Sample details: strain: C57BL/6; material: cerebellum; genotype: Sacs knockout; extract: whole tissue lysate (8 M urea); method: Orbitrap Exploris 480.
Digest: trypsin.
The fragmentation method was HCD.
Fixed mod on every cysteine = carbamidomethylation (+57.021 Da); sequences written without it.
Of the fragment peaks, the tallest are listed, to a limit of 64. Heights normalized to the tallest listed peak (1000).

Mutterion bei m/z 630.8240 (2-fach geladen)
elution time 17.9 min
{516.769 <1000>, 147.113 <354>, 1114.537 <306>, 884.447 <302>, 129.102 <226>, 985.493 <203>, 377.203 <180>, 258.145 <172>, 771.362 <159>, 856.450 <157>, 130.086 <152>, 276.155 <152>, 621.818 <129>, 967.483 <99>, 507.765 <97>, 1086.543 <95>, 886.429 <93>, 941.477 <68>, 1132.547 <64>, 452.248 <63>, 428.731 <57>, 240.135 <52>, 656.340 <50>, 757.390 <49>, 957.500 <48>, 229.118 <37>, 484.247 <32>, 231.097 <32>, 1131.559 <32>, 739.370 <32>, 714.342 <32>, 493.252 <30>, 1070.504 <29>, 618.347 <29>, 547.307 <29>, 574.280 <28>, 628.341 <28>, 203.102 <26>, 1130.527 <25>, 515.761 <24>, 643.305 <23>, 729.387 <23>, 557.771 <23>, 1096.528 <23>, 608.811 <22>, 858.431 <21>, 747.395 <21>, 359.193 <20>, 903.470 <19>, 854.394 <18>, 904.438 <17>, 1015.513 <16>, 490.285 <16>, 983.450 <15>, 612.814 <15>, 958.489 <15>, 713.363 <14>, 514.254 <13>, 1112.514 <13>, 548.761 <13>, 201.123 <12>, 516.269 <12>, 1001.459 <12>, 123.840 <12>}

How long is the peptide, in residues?
11 residues.

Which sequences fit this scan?
LDEREAGITEK (prob. 0.99)

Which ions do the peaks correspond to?
129.102,y1-H2O+
130.086,y1-NH3+
147.113,y1+
201.123,a2+
203.102,internal-TE-CO
229.118,b2+
231.097,internal-TE
258.145,y2-H2O+
276.155,y2+
359.193,y3-H2O+
377.203,y3+
452.248,y8++
484.247,b9-H2O++
490.285,y4+
493.252,b9++
507.765,y9-H2O++
516.769,y9++
547.307,y5+
548.761,b10-H2O++
557.771,b10++
574.280,y10++
618.347,y6+
621.818,precursor-H2O++
643.305,b5+
714.342,b6+
747.395,y7+
771.362,b7+
856.450,a8+
884.447,b8+
957.500,a9+
967.483,b9-H2O+
985.493,b9+
1015.513,y9-NH3+
1086.543,a10+
1096.528,b10-H2O+
1114.537,b10+
1130.527,y10-NH3+

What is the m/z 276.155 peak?
It is y2+ at m/z 276.155: the last 2 residues (EK), charge 1+.

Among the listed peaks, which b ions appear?
b2, b5, b6, b7, b8, b9 and b10.